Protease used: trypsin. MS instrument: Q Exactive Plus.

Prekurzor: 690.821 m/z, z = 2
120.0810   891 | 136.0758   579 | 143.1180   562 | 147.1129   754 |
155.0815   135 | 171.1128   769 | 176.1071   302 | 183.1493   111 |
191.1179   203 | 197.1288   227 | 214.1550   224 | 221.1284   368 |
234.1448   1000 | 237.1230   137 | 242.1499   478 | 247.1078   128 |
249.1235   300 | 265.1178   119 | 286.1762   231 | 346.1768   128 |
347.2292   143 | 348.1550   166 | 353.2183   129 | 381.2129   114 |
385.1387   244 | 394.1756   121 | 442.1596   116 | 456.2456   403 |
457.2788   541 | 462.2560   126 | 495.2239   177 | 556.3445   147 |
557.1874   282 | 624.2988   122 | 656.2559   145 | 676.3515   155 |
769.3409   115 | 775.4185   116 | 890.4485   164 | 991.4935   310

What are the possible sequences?
FTYTVLVDGC[Trioxidation]SK (highly likely)

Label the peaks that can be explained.
- 147.1129: y1
- 234.1448: y2
- 385.1387: y3
- 442.1596: y4
- 557.1874: y5
- 656.2559: y6
- 769.3409: y7
- 249.1235: b2
- 394.1756: b3-H2O
- 495.2239: b4-H2O
- 221.1284: a2
- 237.1230: int(TY-CO)
- 247.1078: int(TY-H2O)
- 265.1178: int(TY)
- 120.0810: Imm-F
- 136.0758: Imm-Y